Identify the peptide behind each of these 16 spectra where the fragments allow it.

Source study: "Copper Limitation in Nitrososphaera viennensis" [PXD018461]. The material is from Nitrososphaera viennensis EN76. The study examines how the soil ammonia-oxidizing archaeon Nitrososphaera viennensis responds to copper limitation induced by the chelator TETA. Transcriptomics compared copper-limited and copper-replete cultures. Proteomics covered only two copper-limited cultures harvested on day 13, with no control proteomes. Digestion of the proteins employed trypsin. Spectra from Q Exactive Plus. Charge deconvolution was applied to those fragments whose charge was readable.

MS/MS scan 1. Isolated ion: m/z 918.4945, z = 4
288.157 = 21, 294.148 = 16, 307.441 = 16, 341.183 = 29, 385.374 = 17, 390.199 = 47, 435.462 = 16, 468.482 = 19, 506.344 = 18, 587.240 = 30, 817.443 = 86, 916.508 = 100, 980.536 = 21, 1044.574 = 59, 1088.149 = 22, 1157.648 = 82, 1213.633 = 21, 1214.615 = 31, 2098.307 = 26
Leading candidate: SISALVSGGEANAGPPLGPALGPMGVNVLQVVNTINEK 0.60; or something unlisted 0.40
Labelled peaks: b3 (288.157); b4-H2O (341.183); y3 (390.199); y7 (817.443); y8 (916.508); y9 (1044.574); y10 (1157.648); b14 (1214.615)

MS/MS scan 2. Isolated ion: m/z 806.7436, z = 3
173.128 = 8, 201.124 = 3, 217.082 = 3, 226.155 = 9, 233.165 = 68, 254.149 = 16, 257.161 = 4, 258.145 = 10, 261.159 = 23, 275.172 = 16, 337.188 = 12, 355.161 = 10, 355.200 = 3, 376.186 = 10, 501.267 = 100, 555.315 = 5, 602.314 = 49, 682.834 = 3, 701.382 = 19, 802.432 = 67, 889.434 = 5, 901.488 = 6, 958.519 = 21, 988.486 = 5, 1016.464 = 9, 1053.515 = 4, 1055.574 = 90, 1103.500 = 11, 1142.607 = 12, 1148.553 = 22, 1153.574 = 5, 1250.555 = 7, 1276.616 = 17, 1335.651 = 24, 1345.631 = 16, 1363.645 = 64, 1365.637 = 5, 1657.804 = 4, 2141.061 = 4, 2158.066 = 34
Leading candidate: IFDTTLRDGEQSPGVTVTPEQK 0.99
Precursor mass error: +0.6 ppm; Order not shown by the fragments: I1-F2, T4-E10, P19-E20, Q21-K22
Labelled peaks: internal VT-CO (173.128); internal VT (201.124); internal DT (217.082); a2 (233.165); internal PGV (254.149); y2-H2O (257.161); y2-NH3 (258.145); b2 (261.159); y2 (275.172); internal PEQ (355.161); internal PGVT (355.200); b3 (376.186); y4 (501.267); internal PGVTVT (555.315); y5 (602.314); y6 (701.382); y7 (802.432); y8 (901.488); y9 (958.519); y10 (1055.574); y11 (1142.607); b10 (1148.553); b11 (1276.616); a12 (1335.651); b12-H2O (1345.631); b12 (1363.645); y20 (2158.066)

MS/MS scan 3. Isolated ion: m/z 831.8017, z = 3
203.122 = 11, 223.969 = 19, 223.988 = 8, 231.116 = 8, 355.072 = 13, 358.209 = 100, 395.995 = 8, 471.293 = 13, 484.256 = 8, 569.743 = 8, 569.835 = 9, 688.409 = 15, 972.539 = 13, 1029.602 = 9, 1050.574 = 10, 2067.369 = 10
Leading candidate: HNIPLIYAGAIGMLGSVTTIIPNK 0.60; or something unlisted 0.40
Labelled peaks: y3 (358.209); y4 (471.293); b6 (688.409); y10 (1029.602); b10 (1050.574)

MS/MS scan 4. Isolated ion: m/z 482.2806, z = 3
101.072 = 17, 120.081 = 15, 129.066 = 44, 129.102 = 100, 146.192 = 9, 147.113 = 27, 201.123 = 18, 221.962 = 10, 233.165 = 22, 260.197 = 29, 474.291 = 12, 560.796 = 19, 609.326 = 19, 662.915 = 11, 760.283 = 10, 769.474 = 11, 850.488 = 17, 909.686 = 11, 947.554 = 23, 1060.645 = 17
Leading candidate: AGQQLSTVRFPIK 0.90
Precursor mass error: +0.1 ppm; Order not shown by the fragments: A1-G2, S6-P11
Labelled peaks: a2 (101.072); imm(F) (120.081); b2 (129.066); y1-H2O (129.102); y1 (147.113); internal LS (201.123); y2 (260.197); y8²⁺ (474.291); y8 (947.554); y9 (1060.645)

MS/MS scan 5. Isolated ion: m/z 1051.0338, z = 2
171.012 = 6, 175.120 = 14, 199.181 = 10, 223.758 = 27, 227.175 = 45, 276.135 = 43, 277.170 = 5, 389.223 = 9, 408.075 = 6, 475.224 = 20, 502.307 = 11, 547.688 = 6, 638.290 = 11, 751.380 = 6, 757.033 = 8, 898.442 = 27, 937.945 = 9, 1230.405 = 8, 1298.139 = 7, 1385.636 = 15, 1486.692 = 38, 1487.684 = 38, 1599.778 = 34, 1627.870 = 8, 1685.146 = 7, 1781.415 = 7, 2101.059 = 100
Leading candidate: LLFQLTDDEKFLYGQDR 0.99
Precursor mass error: +0.1 ppm; Order not shown by the fragments: F3-Q4, D7-K10, G14-D16
Labelled peaks: y1 (175.120); a2 (199.181); b2 (227.175); internal FQ (276.135); y4 (475.224); b4 (502.307); y5 (638.290); y6 (751.380); y7 (898.442); y15²⁺ (937.945); y11 (1385.636); y12 (1486.692); y12+i (1487.684); y13 (1599.778); prec (2101.059)

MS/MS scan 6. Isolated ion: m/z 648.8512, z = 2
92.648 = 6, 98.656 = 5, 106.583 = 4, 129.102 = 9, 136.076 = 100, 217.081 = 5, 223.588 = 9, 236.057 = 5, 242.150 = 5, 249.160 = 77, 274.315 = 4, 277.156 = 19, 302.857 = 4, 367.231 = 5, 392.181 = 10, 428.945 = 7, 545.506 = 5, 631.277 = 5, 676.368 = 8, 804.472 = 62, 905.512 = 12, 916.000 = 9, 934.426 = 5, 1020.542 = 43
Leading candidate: YLDTPQYLRK 0.90
Precursor mass error: +0.4 ppm; Order not shown by the fragments: Y1-L2, P5-K10
Labelled peaks: y1-H2O (129.102); imm(Y) (136.076); internal DT (217.081); a2 (249.160); b2 (277.156); b3 (392.181); y6 (804.472); y7 (905.512); y8 (1020.542)

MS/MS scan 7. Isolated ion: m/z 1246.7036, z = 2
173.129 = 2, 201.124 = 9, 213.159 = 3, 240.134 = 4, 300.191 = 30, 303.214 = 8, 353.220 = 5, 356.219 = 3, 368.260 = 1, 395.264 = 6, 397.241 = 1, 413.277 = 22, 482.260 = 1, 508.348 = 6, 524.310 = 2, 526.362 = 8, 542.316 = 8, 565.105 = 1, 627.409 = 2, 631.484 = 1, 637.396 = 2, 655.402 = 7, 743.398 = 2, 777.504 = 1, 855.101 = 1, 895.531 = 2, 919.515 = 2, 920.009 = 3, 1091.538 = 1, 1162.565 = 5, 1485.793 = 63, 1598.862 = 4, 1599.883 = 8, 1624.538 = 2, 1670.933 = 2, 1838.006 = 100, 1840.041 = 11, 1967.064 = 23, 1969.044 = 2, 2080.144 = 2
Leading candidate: SLVLLEPAALPLLATSQVEEDRK 0.90
Precursor mass error: +1.2 ppm; Order not shown by the fragments: S1-L2, P7-A9, P11-L13, T15-D21, R22-K23
Labelled peaks: a2 (173.129); b2 (201.124); internal LV (213.159); internal PAA (240.134); b3 (300.191); y2 (303.214); internal PAAL (353.220); internal LLE (356.219); b4-H2O (395.264); b4 (413.277); b5-H2O (508.348); b5 (526.362); a6 (627.409); b6-H2O (637.396); b6 (655.402); y13²⁺ (743.398); y17²⁺ (919.515); y17²⁺+i (920.009); y9 (1091.538); y10 (1162.565); y13 (1485.793); y14 (1598.862); y17 (1838.006); y18 (1967.064); y19 (2080.144)

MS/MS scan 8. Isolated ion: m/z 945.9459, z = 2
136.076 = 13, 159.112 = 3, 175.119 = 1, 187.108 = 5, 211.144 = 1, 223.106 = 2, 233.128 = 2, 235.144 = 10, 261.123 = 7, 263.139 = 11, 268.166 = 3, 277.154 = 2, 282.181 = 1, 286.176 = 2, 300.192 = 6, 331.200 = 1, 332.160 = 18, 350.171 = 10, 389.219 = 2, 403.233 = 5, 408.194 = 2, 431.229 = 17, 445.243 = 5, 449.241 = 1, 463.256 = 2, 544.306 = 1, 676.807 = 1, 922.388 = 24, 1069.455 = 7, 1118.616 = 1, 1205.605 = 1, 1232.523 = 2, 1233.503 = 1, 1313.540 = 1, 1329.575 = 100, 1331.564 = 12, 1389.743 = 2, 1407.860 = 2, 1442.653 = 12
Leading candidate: YVSVLPYFPVC[+57.0215]SSC[+57.0215]GR 0.99
Precursor mass error: -1.7 ppm; Order not shown by the fragments: Y1-V2, P9-G15
Labelled peaks: imm(Y) (136.076); internal VS-CO (159.112); y1 (175.119); internal VS (187.108); internal LP (211.144); internal PY-CO (233.128); a2 (235.144); internal PY (261.123); b2 (263.139); internal VSV-H2O (268.166); internal SVL-H2O (282.181); internal VSV (286.176); internal SVL (300.192); b3-H2O (332.160); b3 (350.171); internal PYF (408.194); b4-H2O (431.229); b4 (449.241); y8 (922.388); y9 (1069.455); y10 (1232.523); y11 (1329.575); y12 (1442.653)

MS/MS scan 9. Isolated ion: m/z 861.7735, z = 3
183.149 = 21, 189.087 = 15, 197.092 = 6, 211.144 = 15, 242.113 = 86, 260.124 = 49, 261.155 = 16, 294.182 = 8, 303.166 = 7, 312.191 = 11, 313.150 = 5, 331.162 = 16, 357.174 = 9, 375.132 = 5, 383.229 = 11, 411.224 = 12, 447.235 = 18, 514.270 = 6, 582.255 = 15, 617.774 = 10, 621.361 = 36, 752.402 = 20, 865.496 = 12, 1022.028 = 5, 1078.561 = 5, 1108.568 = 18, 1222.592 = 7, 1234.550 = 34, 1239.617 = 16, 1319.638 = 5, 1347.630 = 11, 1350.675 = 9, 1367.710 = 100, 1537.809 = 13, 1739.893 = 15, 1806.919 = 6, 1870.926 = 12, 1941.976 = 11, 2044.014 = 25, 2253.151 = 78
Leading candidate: STAAPLTAMMAGLPPARQEEIWNK 0.99
Precursor mass error: +0.1 ppm; Order not shown by the fragments: S1-T2, L6-T7, M10-A11, G12-L13, P14-I21, N23-K24
Labelled peaks: internal PL-CO (183.149); b2 (189.087); internal PL (211.144); b3-H2O (242.113); b3 (260.124); y2 (261.155); internal PLT-H2O (294.182); a4 (303.166); internal PLT (312.191); b4-H2O (313.150); b4 (331.162); internal APLT (383.229); y3 (447.235); internal PLTAM (514.270); y19²⁺ (1078.561); y11-NH3 (1350.675); y11 (1367.710); y13 (1537.809); y15 (1739.893); y16 (1870.926); y17 (1941.976); y20 (2253.151)

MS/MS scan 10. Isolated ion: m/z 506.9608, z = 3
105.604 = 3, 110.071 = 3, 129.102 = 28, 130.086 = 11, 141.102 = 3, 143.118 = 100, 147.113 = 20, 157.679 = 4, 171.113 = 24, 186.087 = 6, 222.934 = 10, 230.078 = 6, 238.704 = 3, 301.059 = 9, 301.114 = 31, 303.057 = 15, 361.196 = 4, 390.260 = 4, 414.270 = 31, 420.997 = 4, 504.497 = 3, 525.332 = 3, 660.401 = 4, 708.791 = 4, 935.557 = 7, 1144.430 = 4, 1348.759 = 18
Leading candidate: AVANDIFKFVPAVK 0.90
Precursor mass error: -0.0 ppm; Order not shown by the fragments: A1-V2, A3-I6, F7-K8, F9-V10, P11-V13
Labelled peaks: y1-H2O (129.102); y1-NH3 (130.086); a2 (143.118); y1 (147.113); b2 (171.113); internal AN (186.087); internal ND (230.078); internal AND (301.114); y4 (414.270); y6 (660.401); y8 (935.557); y12 (1348.759)

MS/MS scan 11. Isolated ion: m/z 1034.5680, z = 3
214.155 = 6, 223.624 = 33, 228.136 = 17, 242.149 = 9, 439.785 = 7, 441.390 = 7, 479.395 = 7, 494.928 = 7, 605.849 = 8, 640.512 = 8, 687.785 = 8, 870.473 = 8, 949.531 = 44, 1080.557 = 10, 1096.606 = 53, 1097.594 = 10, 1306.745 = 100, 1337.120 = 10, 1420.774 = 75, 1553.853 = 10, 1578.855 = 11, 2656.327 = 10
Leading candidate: QIVKENGTLNLVDVSANPIFFQLTEALK 0.90
Precursor mass error: +0.4 ppm; Order not shown by the fragments: Q1-I2, V3-T8, L9-N10, V12-V14, S15-A16, P18-I19, F21-K28
Labelled peaks: a2 (214.155); internal LN (228.136); b2 (242.149); b11²⁺ (605.849); b8 (870.473); y8 (949.531); b10-NH3 (1080.557); y9 (1096.606); b10 (1097.594); y11 (1306.745); y12 (1420.774); y14 (1578.855)

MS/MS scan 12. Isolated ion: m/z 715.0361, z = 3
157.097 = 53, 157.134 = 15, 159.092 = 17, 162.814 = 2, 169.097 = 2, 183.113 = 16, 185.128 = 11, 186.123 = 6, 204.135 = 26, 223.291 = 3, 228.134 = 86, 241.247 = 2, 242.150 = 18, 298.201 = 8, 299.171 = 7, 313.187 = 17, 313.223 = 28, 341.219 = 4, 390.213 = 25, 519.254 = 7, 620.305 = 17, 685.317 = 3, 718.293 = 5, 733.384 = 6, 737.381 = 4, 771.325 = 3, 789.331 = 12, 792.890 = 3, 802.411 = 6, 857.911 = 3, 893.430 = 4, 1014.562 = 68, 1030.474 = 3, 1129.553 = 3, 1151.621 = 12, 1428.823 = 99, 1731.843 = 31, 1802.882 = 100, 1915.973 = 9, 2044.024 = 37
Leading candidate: VGALAEEQGHHPALLTEWGK 0.99
Precursor mass error: +0.3 ppm; Order not shown by the fragments: Q8-H10, P12-L14, G19-K20
Labelled peaks: b2 (157.097); internal AL-CO (157.134); imm(W) (159.092); internal PA (169.097); internal AL (185.128); y2-H2O (186.123); y2 (204.135); b3 (228.134); internal GAL (242.150); internal GALA (313.187); a4 (313.223); b4 (341.219); y3 (390.213); y4 (519.254); y5 (620.305); y6 (733.384); y13²⁺ (737.381); y15-NH3²⁺ (857.911); y16-NH3²⁺ (893.430); y9 (1014.562); y10 (1151.621); y15 (1731.843); y16 (1802.882); y17 (1915.973); y19 (2044.024)

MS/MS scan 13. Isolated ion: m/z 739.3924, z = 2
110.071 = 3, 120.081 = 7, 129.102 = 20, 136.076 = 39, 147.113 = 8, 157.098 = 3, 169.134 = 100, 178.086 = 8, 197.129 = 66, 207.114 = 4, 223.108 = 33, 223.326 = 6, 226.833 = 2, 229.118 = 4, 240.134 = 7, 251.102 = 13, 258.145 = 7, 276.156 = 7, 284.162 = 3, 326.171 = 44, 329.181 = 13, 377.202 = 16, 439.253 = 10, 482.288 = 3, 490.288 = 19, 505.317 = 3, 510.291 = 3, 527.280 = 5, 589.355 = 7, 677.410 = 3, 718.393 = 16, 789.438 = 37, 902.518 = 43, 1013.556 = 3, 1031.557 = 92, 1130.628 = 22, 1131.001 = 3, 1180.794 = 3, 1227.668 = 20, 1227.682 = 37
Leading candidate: YSPVELAEVLTEK 0.99
Precursor mass error: -0.6 ppm; Order not shown by the fragments: Y1-S2
Labelled peaks: y1-H2O (129.102); imm(Y) (136.076); y1 (147.113); internal PV-CO (169.134); internal PV (197.129); a2 (223.108); internal VE (229.118); b2 (251.102); y2-H2O (258.145); y2 (276.156); internal SPV (284.162); internal PVE (326.171); y3 (377.202); internal PVEL (439.253); y4 (490.288); internal PVELA (510.291); y5 (589.355); y6 (718.393); y7 (789.438); y8 (902.518); y9-H2O (1013.556); y9 (1031.557); y10 (1130.628); y11 (1227.682)

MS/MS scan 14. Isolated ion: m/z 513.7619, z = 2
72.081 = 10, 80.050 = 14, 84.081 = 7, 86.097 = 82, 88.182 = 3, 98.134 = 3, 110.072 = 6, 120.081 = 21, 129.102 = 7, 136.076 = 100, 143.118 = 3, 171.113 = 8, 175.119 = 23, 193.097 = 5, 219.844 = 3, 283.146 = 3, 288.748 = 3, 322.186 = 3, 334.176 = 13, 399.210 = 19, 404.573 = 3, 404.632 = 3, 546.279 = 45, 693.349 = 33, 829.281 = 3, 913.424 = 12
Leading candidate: LGYFFSHR 0.99
Precursor mass error: +0.9 ppm; Order not shown by the fragments: S6-H7
Labelled peaks: imm(L/I) (86.097); imm(H) (110.072); imm(F) (120.081); imm(Y) (136.076); a2 (143.118); b2 (171.113); y1 (175.119); b3 (334.176); y3 (399.210); y4 (546.279); y5 (693.349); y7 (913.424)

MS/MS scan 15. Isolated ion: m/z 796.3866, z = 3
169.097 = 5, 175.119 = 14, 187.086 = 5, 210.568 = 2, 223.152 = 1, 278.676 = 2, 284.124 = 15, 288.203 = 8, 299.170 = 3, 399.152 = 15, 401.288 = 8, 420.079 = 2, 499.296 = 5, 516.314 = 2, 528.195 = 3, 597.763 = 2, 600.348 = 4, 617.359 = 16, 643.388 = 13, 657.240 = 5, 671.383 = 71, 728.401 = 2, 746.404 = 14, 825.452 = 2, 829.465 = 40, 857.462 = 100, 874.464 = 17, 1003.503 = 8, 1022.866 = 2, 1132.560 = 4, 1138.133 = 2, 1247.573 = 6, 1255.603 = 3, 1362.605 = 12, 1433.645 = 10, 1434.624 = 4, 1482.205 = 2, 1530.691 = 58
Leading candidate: RATAVTAWPADDEEQETDIIR 0.99
Precursor mass error: -0.9 ppm; Order not shown by the fragments: R1-V5
Labelled peaks: internal PA (169.097); y1 (175.119); internal PAD (284.124); y2 (288.203); internal PADD (399.152); y3 (401.288); b5 (499.296); y4 (516.314); internal PADDE (528.195); b6 (600.348); y5 (617.359); a7 (643.388); internal PADDEE (657.240); b7 (671.383); y6-H2O (728.401); y6 (746.404); a8 (829.465); b8 (857.462); y7 (874.464); y8 (1003.503); y10 (1247.573); b12 (1255.603); y11 (1362.605); y12 (1433.645); y13 (1530.691)

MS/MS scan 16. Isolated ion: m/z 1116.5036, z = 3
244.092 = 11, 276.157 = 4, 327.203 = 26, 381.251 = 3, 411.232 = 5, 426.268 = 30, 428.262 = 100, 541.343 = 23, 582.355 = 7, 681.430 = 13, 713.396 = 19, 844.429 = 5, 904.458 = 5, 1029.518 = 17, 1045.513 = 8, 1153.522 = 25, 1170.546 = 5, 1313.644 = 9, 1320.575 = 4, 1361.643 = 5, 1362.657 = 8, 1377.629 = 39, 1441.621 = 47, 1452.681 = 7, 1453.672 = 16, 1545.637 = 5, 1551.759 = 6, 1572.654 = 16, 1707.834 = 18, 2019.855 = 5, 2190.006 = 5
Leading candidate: DGALNFVDEHDEVMVEGIGGSM[+15.9949]GGAMGDIPGVR 0.85; or something unlisted 0.15
Precursor mass error: -0.4 ppm; Order not shown by the fragments: D1-A3, L4-V13, V15-I18, G19-M22, G23-A25, G27-D28, P30-R33
Labelled peaks: b3 (244.092); y4-NH3 (411.232); y4 (428.262); y5 (541.343); y7 (713.396); y8 (844.429); y11 (1029.518); y15 (1377.629); b13 (1441.621); b14 (1572.654)